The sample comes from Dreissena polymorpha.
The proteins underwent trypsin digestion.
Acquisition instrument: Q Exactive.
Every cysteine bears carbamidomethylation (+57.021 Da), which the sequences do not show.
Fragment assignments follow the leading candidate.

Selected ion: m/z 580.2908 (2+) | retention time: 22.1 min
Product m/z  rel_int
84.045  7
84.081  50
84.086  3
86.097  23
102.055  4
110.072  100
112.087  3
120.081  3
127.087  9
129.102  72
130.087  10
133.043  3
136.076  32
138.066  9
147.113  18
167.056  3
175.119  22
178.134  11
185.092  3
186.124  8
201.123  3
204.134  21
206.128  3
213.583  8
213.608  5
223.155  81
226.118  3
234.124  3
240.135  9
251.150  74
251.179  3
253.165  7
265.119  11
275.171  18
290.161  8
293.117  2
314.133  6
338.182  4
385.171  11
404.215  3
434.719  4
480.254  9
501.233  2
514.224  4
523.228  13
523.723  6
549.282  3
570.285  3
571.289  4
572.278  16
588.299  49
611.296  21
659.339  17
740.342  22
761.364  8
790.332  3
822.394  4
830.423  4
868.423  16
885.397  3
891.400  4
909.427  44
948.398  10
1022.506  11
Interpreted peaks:
| m/z | ion |
|---|---|
| 147.113 | y1 +K |
| 204.134 | y2 +G |
| 275.171 | y3 +A |
| 404.215 | y4 +E |
| 588.299 | y6 +PS |
| 659.339 | y7 +A |
| 822.394 | y8 +Y |
| 909.427 | y9 +S |
| 1022.506 | y10 +L |
| 251.150 | b2 +HL |
| 338.182 | b3 +S |
| 572.278 | b5 +YA |
| 885.397 | b8 +PSE |
| 129.102 | y1-H2O |
| 130.087 | y1-NH3 |
| 186.124 | y2-H2O |
| 570.285 | y6-H2O |
| 223.155 | a2 |
| 571.289 | p-H2O++ |
| 185.092 | internal PS |
| 201.123 | internal LS |
| 314.133 | internal PSE |
| 385.171 | internal APSE |
| 84.045 | imm E-H2O |
| 84.081 | imm K-NH3 |
| 86.097 | imm L/I |
| 102.055 | imm E |
| 110.072 | imm H |
| 136.076 | imm Y |
Putative peptide: HLSYAPSEAGK
Match confidence: 99%
Modifications: none; Elemental formula: C51H78N14O17; Calculated monoisotopic mass: 1158.5669 Da; Backbone bonds with an ion: 9 of 10; Protein's organism: Dreissena polymorpha